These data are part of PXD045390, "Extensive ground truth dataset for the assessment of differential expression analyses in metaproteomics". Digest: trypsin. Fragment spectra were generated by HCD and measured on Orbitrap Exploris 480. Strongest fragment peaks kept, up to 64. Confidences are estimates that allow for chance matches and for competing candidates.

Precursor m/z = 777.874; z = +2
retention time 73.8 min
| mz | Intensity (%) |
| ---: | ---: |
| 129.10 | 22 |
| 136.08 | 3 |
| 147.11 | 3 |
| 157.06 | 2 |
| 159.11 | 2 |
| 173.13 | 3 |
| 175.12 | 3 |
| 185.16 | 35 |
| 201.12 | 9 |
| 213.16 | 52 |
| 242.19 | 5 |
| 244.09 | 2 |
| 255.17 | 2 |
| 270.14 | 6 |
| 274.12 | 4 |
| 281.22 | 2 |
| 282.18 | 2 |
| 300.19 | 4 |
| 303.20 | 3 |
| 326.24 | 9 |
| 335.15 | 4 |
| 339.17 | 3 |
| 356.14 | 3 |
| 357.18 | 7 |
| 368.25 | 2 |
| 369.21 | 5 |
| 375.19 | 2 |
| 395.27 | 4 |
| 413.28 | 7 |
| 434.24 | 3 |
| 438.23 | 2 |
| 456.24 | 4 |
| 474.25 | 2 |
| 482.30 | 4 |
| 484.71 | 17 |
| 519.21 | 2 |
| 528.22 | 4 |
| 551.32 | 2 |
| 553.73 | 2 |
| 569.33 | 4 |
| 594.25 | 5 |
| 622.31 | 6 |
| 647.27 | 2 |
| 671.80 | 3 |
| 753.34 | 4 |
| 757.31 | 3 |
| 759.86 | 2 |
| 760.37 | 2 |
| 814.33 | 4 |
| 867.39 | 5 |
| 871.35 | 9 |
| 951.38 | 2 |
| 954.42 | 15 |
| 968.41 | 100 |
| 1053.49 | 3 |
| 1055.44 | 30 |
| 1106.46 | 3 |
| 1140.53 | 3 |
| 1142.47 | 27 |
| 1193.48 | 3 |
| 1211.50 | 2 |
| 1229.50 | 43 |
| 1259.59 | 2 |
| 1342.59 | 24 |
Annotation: immonium Y 136.08, LS-CO internal 173.13, y1 175.12, a2 185.16, LS internal 201.12, b2 213.16, VLS-H2O internal 282.18, VLS internal 300.19, b3 326.24, y2 335.15, LSSS internal 375.19, b4-H2O 395.27, b4 413.28, b5-H2O 482.30, y8^2 484.71, y9^2 528.22, b6-H2O 569.33, y4 594.25, y12^2 671.80, y5 757.31, y6 814.33, y7 871.35, y8-NH3 951.38, y8 968.41, y9 1055.44, y10 1142.47, y11-H2O 1211.50, y11 1229.50, y12 1342.59
Potential peptides:
  LVLSSSPGGYC(cam)VC(cam)R (99%)
Mods: carbamidomethylation on C11 and carbamidomethylation on C13 | Molecular formula: C65H107N19O21S2 | Share of listed intensity explained: 75% | Backbone bonds with an ion: 11 of 13 | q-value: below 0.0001 | Observed mass: 1553.733 Da | Residues whose order the peaks leave open: L1-V2, C11-V12
Probable second peptide in the scan: LKPEEYQGGTSSVSNMGMMGVK/3 at m/z 777.37, with y1 147.11, b2 242.19, y3 303.20, y6 622.31, y7 753.34, y8 867.39, y9 954.42, y10 1053.49, y11 1140.53